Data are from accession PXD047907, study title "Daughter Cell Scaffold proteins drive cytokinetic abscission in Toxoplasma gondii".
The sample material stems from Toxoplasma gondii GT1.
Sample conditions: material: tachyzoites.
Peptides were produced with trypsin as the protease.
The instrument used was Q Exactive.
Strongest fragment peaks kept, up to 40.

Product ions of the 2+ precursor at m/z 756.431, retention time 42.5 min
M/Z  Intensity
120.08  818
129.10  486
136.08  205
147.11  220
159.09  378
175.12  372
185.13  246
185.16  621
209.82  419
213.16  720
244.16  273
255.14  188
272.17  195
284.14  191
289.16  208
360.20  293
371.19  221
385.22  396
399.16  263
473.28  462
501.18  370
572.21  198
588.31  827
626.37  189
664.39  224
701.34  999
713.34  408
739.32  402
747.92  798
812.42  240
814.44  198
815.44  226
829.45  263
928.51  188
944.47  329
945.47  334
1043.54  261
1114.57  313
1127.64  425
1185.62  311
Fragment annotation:
175.12  y1 +R
272.17  y2 +P
1127.64  y10
385.22  b3 +RLD
255.14  y2-NH3
747.92  precursor-NH3 2+
Best match: RLDLVESILNSPR
Match confidence: very likely, 90%
Chemical formula: C65H114N20O21
Calculated monoisotopic mass: 1510.8467 Da
Intensity explained: 16%
Backbone bonds with an ion: 3 of 12
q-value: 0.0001
Source protein: Proteasome/cyclosome repeat-containing protein (TGGT1_263060, S7UY70)
Protein positions: 40-52
Observed mass: 1510.847 Da